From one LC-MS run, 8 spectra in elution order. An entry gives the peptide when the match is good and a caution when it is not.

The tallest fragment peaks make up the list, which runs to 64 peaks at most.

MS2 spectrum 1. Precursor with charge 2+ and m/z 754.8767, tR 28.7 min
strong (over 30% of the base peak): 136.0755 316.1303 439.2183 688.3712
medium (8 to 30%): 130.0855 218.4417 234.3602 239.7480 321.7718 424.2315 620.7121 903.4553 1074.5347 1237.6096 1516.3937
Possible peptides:
- ATVYGNSQANINTR	0.90
Molecular formula: C62H101N21O23; Bond coverage: 4 of 13; Protein match: Cyanovirin-N domain-containing protein (KXV57_002299, A0A9P8NBC2); Residues the ladder does not order: A1-V3, G5-N6, S7-Q8, A9-R14
Fragment annotation: 136.0755 = Imm-Y | 688.3712 = y6 | 903.4553 = y8 | 1074.5347 = y10 | 1237.6096 = y11

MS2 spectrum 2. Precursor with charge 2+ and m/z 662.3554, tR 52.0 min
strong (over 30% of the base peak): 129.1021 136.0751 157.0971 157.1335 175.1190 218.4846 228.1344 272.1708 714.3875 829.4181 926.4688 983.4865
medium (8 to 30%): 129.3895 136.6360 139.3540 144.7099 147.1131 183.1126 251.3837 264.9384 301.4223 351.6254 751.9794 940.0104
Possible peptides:
- GVAIGPN[Deamidated]GASVQPR	0.99
Molecular formula: C56H94N18O19; Bond coverage: 8 of 13; Protein match: Nucleolar protein 58 (nop58, Q4WYK9); Residues the ladder does not order: G1-V2, G8-Q12
Fragment annotation: 129.1021 = a2 | 157.0971 = b2 | 175.1190 = y1 | 228.1344 = b3 | 272.1708 = y2 | 714.3875 = y7 | 829.4181 = y8 | 926.4688 = y9 | 983.4865 = y10

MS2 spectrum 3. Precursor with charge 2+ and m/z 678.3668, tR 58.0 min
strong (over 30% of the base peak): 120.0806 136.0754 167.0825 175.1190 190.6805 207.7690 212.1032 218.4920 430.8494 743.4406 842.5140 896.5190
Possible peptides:
- PNSGSAVLNEVIR	0.90
Molecular formula: C57H98N18O20; Bond coverage: 4 of 12; Protein match: Glutamate carboxypeptidase (KXV57_009429, A0A229XQ15); Residues the ladder does not order: P1-N2, S3-A6, L8-I12
Fragment annotation: 175.1190 = y1 | 212.1032 = b2 | 743.4406 = y6 | 842.5140 = y7 | 896.5190 = y8-NH3

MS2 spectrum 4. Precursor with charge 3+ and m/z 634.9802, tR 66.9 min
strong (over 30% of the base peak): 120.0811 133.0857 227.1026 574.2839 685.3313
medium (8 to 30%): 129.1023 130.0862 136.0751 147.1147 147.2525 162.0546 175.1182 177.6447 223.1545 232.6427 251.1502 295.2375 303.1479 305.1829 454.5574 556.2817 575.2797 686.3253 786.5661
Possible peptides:
- HIASFEPEFASLPGDASK	0.90
Molecular formula: C86H127N21O28; Bond coverage: 5 of 17; Protein match: Elongation factor 1-beta (KXV57_005059, A0A229WFX8); Residues the ladder does not order: H1-I2, A3-E6, P7-L12, P13-D15, A16-S17
Fragment annotation: 120.0811 = Imm-F | 129.1023 = y1-H2O | 130.0862 = y1-NH3 | 147.1147 = y1 | 223.1545 = a2 | 227.1026 = internal-EP | 251.1502 = b2 | 305.1829 = y3 | 574.2839 = y6 | 685.3313 = b6

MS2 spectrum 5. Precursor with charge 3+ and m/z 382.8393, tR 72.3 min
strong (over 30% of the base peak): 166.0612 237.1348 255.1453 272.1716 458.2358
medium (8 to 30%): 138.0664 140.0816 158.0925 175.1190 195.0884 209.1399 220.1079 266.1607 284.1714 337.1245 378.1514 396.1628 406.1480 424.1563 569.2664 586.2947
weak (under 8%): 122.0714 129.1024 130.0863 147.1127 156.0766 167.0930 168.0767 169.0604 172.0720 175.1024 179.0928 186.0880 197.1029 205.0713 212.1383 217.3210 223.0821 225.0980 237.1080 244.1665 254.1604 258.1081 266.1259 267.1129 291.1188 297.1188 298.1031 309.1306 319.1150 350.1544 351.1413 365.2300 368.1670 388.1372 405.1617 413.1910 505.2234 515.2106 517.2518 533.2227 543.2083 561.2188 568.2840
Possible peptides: unidentified

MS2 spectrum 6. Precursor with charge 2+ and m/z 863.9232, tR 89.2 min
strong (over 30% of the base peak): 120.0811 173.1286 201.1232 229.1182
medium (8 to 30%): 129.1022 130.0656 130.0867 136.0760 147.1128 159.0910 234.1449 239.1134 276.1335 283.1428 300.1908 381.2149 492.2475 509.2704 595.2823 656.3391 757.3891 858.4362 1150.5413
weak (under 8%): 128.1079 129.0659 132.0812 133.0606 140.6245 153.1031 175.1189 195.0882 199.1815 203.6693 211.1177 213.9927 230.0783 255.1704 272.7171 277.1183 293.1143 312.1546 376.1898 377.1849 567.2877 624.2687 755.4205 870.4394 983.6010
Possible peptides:
- TVVEFYETTFQFSK picked at isotope +1	0.99
Molecular formula: C82H116N16O25; Bond coverage: 10 of 13; Protein match: Nephrocystin 3-like N-terminal domain-containing protein (KXV57_000471, A0A9P8N8D5); Residues the ladder does not order: T1-V2, E4-F5, Y6-E7
Fragment annotation: 120.0811 = Imm-F | 129.1022 = y1-H2O | 130.0867 = y1-NH3 | 136.0760 = Imm-Y | 147.1128 = y1 | 173.1286 = a2 | 201.1232 = b2 | 229.1182 = internal-VE | 234.1449 = y2 | 276.1335 = internal-FQ | 277.1183 = internal-EF | 293.1143 = internal-YE | 300.1908 = b3 | 376.1898 = internal-VEF | 377.1849 = internal-TFQ | 381.2149 = y3 | 492.2475 = y4-NH3 | 509.2704 = y4 | 656.3391 = y5 | 757.3891 = y6 | 858.4362 = y7 | 1150.5413 = y9

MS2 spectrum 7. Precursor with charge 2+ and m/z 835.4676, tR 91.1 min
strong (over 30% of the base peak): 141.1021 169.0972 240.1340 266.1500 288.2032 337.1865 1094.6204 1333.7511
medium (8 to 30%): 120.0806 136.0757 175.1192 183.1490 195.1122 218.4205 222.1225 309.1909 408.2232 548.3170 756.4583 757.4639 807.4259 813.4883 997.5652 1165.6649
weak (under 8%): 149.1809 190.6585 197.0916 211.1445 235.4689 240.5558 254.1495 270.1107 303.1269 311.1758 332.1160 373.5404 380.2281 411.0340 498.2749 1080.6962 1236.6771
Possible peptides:
- PAPAPAAPPSPSLIDLR	0.99
Molecular formula: C76H124N20O22; Bond coverage: 9 of 16; Protein match: tRNA-binding domain-containing protein (KXV57_007926, A0A9P8ST30); Residues the ladder does not order: P1-A2, P5-A6, P9-S10, P11-D15
Fragment annotation: 141.1021 = a2 | 169.0972 = b2 | 175.1192 = y1 | 195.1122 = internal-PP | 240.1340 = internal-APA | 266.1500 = b3 | 288.2032 = y2 | 309.1909 = a4 | 337.1865 = b4 | 408.2232 = internal-PAPAA | 813.4883 = y7 | 997.5652 = y9 | 1094.6204 = y10 | 1165.6649 = y11 | 1333.7511 = y13

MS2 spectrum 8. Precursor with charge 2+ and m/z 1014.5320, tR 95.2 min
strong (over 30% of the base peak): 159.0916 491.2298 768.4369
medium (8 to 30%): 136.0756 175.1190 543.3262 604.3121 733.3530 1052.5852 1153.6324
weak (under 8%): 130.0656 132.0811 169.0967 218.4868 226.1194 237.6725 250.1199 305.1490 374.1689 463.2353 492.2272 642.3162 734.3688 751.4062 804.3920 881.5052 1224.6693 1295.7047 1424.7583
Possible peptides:
- [Formyl]-IYWLEAATGNIPGAPALSR	0.90
Molecular formula: C93H142N24O27; Bond coverage: 10 of 18; Protein match: Actin cortical patch protein Sur7 (KXV57_003255, A0A229Y7E0); Residues the ladder does not order: I1-Y2, G9-I11, P12-A14, P15-S18
Fragment annotation: 136.0756 = Imm-Y | 159.0916 = Imm-W | 169.0967 = internal-AP | 175.1190 = y1 | 226.1194 = internal-PGA | 305.1490 = b2 | 463.2353 = a3 | 491.2298 = b3 | 543.3262 = y5 | 604.3121 = b4 | 733.3530 = b5 | 751.4062 = y8-NH3 | 768.4369 = y8 | 804.3920 = b6 | 1052.5852 = y11 | 1153.6324 = y12 | 1224.6693 = y13 | 1295.7047 = y14 | 1424.7583 = y15

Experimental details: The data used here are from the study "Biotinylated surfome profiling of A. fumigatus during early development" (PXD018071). The sample derives from Aspergillus fumigatus CEA10. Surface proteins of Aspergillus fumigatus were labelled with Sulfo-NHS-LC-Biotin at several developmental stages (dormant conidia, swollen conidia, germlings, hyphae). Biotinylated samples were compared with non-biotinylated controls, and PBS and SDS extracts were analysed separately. Conditions of this sample: strain: CEA10; extract: SDS buffer extract. Digestion of the proteins employed trypsin. Acquisition instrument: Q Exactive HF.